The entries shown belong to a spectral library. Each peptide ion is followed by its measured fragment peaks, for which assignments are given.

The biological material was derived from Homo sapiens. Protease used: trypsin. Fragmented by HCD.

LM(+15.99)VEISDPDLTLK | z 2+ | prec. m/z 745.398
[
mass_to_charge = 261.1266; relInt = 999; assignment = b2,
mass_to_charge = 180.1017; relInt = 807,
mass_to_charge = 1229.6633; relInt = 749; assignment = y11,
mass_to_charge = 686.4084; relInt = 639; assignment = y6,
mass_to_charge = 1130.5951; relInt = 540; assignment = y10,
mass_to_charge = 1001.5500; relInt = 506; assignment = y9,
mass_to_charge = 888.4661; relInt = 496; assignment = y8,
mass_to_charge = 489.2376; relInt = 326; assignment = b4,
mass_to_charge = 360.1953; relInt = 255; assignment = b3,
mass_to_charge = 713.3922; relInt = 236; assignment = precursor-CH4SO++,
mass_to_charge = 963.5071; relInt = 227,
mass_to_charge = 413.2041; relInt = 170; assignment = internal ISDP,
mass_to_charge = 244.1004; relInt = 161,
mass_to_charge = 219.1154; relInt = 159; assignment = internal M(+15.99)V-CO,
mass_to_charge = 282.1073; relInt = 158; assignment = internal SDP-H2O,
mass_to_charge = 849.4205; relInt = 145,
mass_to_charge = 962.4973; relInt = 142,
mass_to_charge = 361.2455; relInt = 139; assignment = y3,
mass_to_charge = 169.1335; relInt = 138,
mass_to_charge = 376.1527; relInt = 130; assignment = internal M(+15.99)VE,
mass_to_charge = 801.4279; relInt = 124; assignment = y7,
mass_to_charge = 1076.6281; relInt = 122,
mass_to_charge = 1032.5245; relInt = 122,
mass_to_charge = 211.1432; relInt = 121,
mass_to_charge = 300.1202; relInt = 115; assignment = internal SDP,
mass_to_charge = 197.1277; relInt = 110; assignment = b2-CH4SO,
mass_to_charge = 526.2934; relInt = 109,
mass_to_charge = 899.5380; relInt = 104,
mass_to_charge = 644.3837; relInt = 104,
mass_to_charge = 474.3334; relInt = 97; assignment = y4,
mass_to_charge = 643.8776; relInt = 89,
mass_to_charge = 1131.6285; relInt = 87,
mass_to_charge = 461.2496; relInt = 86,
mass_to_charge = 183.1486; relInt = 83,
mass_to_charge = 722.3798; relInt = 83,
mass_to_charge = 898.5345; relInt = 83,
mass_to_charge = 247.1114; relInt = 82; assignment = internal M(+15.99)V,
mass_to_charge = 480.2267; relInt = 82,
mass_to_charge = 656.8683; relInt = 76,
mass_to_charge = 964.5312; relInt = 76,
mass_to_charge = 147.1128; relInt = 73; assignment = y1,
mass_to_charge = 889.4939; relInt = 73,
mass_to_charge = 786.4455; relInt = 69,
mass_to_charge = 542.2491; relInt = 63,
mass_to_charge = 385.2098; relInt = 62,
mass_to_charge = 425.2419; relInt = 61; assignment = b4-CH4SO,
mass_to_charge = 688.8628; relInt = 59,
mass_to_charge = 952.4826; relInt = 56,
mass_to_charge = 324.2299; relInt = 56,
mass_to_charge = 229.1185; relInt = 54; assignment = internal VE,
mass_to_charge = 742.3692; relInt = 53,
mass_to_charge = 1112.6158; relInt = 53,
mass_to_charge = 215.1378; relInt = 48; assignment = internal LT,
mass_to_charge = 213.0873; relInt = 48; assignment = internal DP,
mass_to_charge = 721.3765; relInt = 47,
mass_to_charge = 327.1302; relInt = 38,
mass_to_charge = 296.1952; relInt = 37; assignment = b3-CH4SO,
mass_to_charge = 705.8489; relInt = 36,
mass_to_charge = 431.2096; relInt = 36,
mass_to_charge = 594.3174; relInt = 34,
mass_to_charge = 603.1899; relInt = 34,
mass_to_charge = 114.6091; relInt = 33,
mass_to_charge = 332.1932; relInt = 33,
mass_to_charge = 135.5624; relInt = 33
]
How sure: 90%